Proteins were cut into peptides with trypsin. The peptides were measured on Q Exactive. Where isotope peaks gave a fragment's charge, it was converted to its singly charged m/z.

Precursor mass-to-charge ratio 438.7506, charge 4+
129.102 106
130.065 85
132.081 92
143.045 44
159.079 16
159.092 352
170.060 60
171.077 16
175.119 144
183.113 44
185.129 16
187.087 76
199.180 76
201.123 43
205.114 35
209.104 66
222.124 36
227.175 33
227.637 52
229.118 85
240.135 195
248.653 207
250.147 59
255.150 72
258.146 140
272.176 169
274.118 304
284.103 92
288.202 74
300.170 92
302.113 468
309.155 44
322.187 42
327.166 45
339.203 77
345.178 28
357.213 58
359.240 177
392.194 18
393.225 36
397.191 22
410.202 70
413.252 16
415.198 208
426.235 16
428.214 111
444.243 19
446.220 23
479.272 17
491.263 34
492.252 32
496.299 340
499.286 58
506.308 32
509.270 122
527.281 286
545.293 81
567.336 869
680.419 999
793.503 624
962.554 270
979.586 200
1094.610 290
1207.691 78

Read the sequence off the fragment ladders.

With a charge of 4+, the precursor at m/z 438.7506 amounts to 1750.973 Da as a neutral molecule.

y series from the C-terminal end, starting value H2O + H+ (19.018):
y1 175.119: +156.101 = R
y2 288.202: +113.083 = L/I
y3 359.240: +71.038 = A
y4 496.299: +137.059 = H
y5 567.336: +71.037 = A
y6 680.419: +113.083 = L/I
y7 793.503: +113.084 = L/I
y8 979.586: +186.083 = W
y9 1094.610: +115.024 = D
y10 1207.691: +113.081 = L/I
Remainder from the last y ion to MH+: 544.29 = residues not identified by this step

For the b series, read from the N-terminus and start from a proton (1.007):
b2 258.146: +257.139 = possibly E + K, or R + T
b3 345.178: +87.032 = S
b4 446.220: +101.042 = T
b5 545.293: +99.073 = V

From these steps alone: <257.139>STVLDWLLAHALR. Read L as L or I.

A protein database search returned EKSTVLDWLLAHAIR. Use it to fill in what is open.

257.139 Da is EK, whose residues add up to 257.138.
The whole peptide comes to 1750.973 Da, against 1750.973 measured.

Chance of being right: 99%
Labelled peaks: y6 = 680.419, y5 = 567.336, y7 = 793.503, int DW = 302.113, W immonium = 159.092, y4 = 496.299, int DW-CO = 274.118, y9 = 1094.610, b5-H2O = 527.281, y8-NH3 = 962.554, int LDW = 415.198, y4 2+ = 248.653, y8 = 979.586, b2-H2O = 240.135, y3 = 359.240, int WL-CO = 272.176, y1 = 175.119, b2 = 258.146, b4-H2O = 428.214, int WL = 300.170, int LD = 229.118, b5 = 545.293, y10 = 1207.691, int LL-CO = 199.180, y2 = 288.202, int AH = 209.104, b3-H2O = 327.166, int TV-H2O = 183.113, int TV = 201.123, int LAH = 322.187, int LAHA = 393.225, int LL = 227.175, b3 = 345.178, b4 = 446.220, y4-NH3 = 479.272, int WLL = 413.252, int LA = 185.129